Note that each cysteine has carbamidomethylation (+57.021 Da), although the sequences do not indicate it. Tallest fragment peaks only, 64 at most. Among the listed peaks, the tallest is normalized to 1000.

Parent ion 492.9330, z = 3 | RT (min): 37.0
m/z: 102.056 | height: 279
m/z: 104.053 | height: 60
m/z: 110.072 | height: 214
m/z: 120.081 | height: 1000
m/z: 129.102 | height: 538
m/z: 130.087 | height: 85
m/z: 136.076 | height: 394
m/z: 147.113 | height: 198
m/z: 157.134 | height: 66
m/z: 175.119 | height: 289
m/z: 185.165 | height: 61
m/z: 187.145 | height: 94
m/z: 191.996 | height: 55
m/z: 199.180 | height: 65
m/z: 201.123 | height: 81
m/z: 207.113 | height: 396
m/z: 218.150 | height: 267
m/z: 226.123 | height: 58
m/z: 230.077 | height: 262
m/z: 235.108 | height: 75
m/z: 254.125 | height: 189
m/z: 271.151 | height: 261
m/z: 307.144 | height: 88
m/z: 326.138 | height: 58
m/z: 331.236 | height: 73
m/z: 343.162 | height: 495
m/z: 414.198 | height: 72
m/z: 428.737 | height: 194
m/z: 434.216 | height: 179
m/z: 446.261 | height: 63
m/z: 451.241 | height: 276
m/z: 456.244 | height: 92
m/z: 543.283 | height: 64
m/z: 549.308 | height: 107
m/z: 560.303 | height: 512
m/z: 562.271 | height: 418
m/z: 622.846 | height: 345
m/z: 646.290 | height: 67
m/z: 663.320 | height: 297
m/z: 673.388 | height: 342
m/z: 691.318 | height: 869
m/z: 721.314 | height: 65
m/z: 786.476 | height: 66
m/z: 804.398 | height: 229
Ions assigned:
mz,ion
147.11,y1
218.15,y2
331.24,y3
446.26,y4
560.30,y5
673.39,y6
786.48,y7
271.15,b2
434.22,b3
562.27,b4
691.32,b5
804.40,b6
129.10,y1-H2O
130.09,y1-NH3
201.12,y2-NH3
543.28,y5-NH3
254.13,b2-NH3
663.32,a5
230.08,int(ND)
343.16,int(IND)
414.20,int(NDIA)
456.24,int(LIND)
102.06,imm E
136.08,imm Y
Match: NRYQELINDIAK
Posterior probability: 99%
Formula: C64H105N19O21
Monoisotopic mass: 1475.7732 Da
Mass error: +2.7 ppm
Matched intensity: 64%
Bond coverage: 10 of 11
Taxon: Mus musculus

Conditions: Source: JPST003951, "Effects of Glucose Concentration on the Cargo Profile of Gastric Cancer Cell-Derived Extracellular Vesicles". Sample origin: Mus musculus. Experimental condition: strain: GAN-KP gastric cancer cells; material: extracellular vesicles from conditioned medium. The protease used was trypsin. Run on Q Exactive.